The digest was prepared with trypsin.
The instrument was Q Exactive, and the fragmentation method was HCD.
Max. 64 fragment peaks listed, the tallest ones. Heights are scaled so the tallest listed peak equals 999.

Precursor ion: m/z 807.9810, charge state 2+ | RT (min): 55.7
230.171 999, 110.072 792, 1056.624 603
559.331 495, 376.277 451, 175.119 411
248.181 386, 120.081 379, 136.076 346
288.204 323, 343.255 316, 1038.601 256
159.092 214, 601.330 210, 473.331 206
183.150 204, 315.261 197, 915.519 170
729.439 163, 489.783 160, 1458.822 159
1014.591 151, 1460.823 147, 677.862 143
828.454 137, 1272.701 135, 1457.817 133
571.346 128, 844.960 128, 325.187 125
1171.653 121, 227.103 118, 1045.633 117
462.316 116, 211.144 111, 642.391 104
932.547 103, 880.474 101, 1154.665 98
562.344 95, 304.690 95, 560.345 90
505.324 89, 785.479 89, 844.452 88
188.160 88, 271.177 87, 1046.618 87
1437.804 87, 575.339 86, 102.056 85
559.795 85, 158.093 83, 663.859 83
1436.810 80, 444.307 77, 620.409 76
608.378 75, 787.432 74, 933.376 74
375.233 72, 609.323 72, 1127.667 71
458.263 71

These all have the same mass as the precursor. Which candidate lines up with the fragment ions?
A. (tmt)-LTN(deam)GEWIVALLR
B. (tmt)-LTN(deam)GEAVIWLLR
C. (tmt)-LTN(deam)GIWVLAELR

Answer: C, (tmt)-LTN(deam)GIWVLAELR. b and y ion matches: 8 for A, 8 for B and 12 for C.

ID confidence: 99%
Interpreted peaks:
y_1	175.119
y_2	288.204
y_9	1056.624
y_10	1171.653
y_11	1272.701
b_1	343.255
b_2	444.307
b_3	559.331
b_5	729.439
b_6	915.519
b_7	1014.591
b_8	1127.667
y_1-NH3	158.093
y_2-NH3	271.177
a_1	315.261
Imm-E	102.056
Imm-W	159.092
whole tag	230.171